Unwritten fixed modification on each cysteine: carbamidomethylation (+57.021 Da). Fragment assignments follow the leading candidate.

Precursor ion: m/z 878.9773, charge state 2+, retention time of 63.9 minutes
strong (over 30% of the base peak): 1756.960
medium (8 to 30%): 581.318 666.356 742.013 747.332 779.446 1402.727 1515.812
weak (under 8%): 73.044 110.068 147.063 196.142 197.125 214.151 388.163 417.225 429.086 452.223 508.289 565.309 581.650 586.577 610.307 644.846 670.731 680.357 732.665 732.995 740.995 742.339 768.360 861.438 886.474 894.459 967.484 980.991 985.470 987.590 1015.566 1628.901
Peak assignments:
m/z 452.22: y3
m/z 565.31: y4
m/z 666.36: y5
m/z 779.45: y6
m/z 1015.57: y8
m/z 508.29: y8²⁺
m/z 644.85: y10²⁺
m/z 1402.73: y11
m/z 1515.81: y12
m/z 1628.90: y13
m/z 861.44: b7-H2O
m/z 214.15: a2
m/z 1756.96: precursor
m/z 388.16: int(LNC)
Leading candidate: QLLNCLHVITLYNR (near certain)
Mods: only the fixed ones; Molecular formula: C78H129N23O21S; Theoretical neutral mass: 1755.9454 Da; Error: -3.1 ppm; Matched intensity: 66%; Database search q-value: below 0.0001; Organism: Oryctolagus cuniculus; Neutral mass: 1755.940 Da; Order taken from the database: C5-L6, H7-V8, Y12-R14

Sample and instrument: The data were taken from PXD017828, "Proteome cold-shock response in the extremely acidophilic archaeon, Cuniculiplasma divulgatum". The sample comes from Cuniculiplasma divulgatum. Sample conditions: strain: S5 (JCM 30642T); material: cells; medium: modified DSMZ medium 88. The proteins had been digested by trypsin.